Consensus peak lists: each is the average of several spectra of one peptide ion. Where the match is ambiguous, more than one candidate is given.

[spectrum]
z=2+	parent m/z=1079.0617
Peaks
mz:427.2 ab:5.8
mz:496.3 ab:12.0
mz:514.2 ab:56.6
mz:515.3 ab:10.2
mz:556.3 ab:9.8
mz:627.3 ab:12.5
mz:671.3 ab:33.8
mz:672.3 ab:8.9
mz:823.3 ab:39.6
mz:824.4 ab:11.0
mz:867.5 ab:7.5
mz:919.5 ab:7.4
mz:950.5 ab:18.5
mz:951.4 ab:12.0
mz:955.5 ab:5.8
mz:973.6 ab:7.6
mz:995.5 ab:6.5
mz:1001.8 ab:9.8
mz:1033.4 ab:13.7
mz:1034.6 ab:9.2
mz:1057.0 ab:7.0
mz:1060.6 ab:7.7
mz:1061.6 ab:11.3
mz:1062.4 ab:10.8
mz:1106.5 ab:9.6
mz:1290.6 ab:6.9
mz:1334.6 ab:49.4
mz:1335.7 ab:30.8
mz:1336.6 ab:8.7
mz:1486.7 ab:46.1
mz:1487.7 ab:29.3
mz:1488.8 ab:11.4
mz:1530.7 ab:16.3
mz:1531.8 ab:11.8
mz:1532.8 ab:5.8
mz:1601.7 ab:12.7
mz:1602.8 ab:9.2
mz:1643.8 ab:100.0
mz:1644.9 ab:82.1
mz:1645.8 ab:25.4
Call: TFAHVDPVKEPIPVIPTC[Carbamidomethyl]H (confidence 99%)
PTMs: carbamidomethylation on C18; Share of listed intensity explained: 81%; Organism: Escherichia coli
Interpreted peaks: 514.2: y4, 627.3: y5, 823.3: y7, 1033.4: y9, 1290.6: y11, 1486.7: y13, 1601.7: y14, 919.5: y16²⁺, 955.5: y17²⁺, 556.3: b5, 671.3: b6, 867.5: b8, 995.5: b9, 1334.6: b12, 1530.7: b14, 1643.8: b15, 1106.5: b10-H2O, 515.3: y4 13C, 672.3: b6 13C, 824.4: y7 13C, 1034.6: y9 13C, 1335.7: b12 13C, 1487.7: y13 13C, 1531.8: b14 13C, 1602.8: y14 13C, 1644.9: b15 13C

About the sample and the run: This sample is of Escherichia coli origin. Method used for fragmentation: CID. Fragment tolerance: 0.5 m/z.